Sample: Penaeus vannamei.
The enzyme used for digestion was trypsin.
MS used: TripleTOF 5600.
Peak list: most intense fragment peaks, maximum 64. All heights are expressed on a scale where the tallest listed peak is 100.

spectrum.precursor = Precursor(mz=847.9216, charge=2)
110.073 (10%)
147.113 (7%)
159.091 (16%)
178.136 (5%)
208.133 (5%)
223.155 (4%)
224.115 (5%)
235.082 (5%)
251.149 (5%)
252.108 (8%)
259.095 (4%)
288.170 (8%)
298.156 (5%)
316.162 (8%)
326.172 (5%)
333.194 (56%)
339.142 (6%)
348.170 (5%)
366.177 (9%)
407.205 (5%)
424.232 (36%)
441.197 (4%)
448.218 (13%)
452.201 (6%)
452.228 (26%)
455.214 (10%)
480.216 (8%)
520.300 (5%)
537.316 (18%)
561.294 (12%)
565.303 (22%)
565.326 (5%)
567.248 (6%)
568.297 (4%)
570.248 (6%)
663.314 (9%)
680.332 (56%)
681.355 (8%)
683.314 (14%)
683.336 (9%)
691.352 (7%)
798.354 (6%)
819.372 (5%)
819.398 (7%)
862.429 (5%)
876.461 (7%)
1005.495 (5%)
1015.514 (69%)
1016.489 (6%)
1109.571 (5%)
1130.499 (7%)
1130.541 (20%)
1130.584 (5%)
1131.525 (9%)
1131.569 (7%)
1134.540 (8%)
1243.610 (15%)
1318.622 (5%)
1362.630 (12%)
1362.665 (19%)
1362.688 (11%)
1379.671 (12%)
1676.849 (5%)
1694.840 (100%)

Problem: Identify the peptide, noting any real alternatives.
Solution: LSNHLDPVEELDWK
ID confidence: 0.99

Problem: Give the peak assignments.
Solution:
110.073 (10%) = imm H
147.113 (7%) = y1
159.091 (16%) = imm W
178.136 (5%) = unassigned
208.133 (5%) = unassigned
223.155 (4%) = internal HL-CO
224.115 (5%) = internal NH-CO
235.082 (5%) = unassigned
251.149 (5%) = internal HL
252.108 (8%) = internal NH
259.095 (4%) = internal EE
288.170 (8%) = unassigned
298.156 (5%) = unassigned
316.162 (8%) = y2-NH3
326.172 (5%) = internal LDP
333.194 (56%) = y2
339.142 (6%) = internal SNH
348.170 (5%) = unassigned
366.177 (9%) = internal HLD
407.205 (5%) = unassigned
424.232 (36%) = a4
441.197 (4%) = internal DPVE
448.218 (13%) = y3
452.201 (6%) = unassigned
452.228 (26%) = b4
455.214 (10%) = internal PVEE
480.216 (8%) = unassigned
520.300 (5%) = unassigned
537.316 (18%) = a5
561.294 (12%) = y4
565.303 (22%) = b5
565.326 (5%) = unassigned
567.248 (6%) = unassigned
568.297 (4%) = internal PVEEL
570.248 (6%) = unassigned
663.314 (9%) = b6-NH3
680.332 (56%) = b6
681.355 (8%) = unassigned
683.314 (14%) = unassigned
683.336 (9%) = unassigned
691.352 (7%) = unassigned
798.354 (6%) = unassigned
819.372 (5%) = unassigned
819.398 (7%) = y6
862.429 (5%) = unassigned
876.461 (7%) = b8
1005.495 (5%) = b9
1015.514 (69%) = y8
1016.489 (6%) = unassigned
1109.571 (5%) = unassigned
1130.499 (7%) = unassigned
1130.541 (20%) = y9
1130.584 (5%) = unassigned
1131.525 (9%) = unassigned
1131.569 (7%) = unassigned
1134.540 (8%) = b10
1243.610 (15%) = y10
1318.622 (5%) = unassigned
1362.630 (12%) = unassigned
1362.665 (19%) = b12
1362.688 (11%) = unassigned
1379.671 (12%) = unassigned
1676.849 (5%) = unassigned
1694.840 (100%) = precursor

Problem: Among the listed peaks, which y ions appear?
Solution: y1, y2, y3, y4, y6, y8, y9 and y10.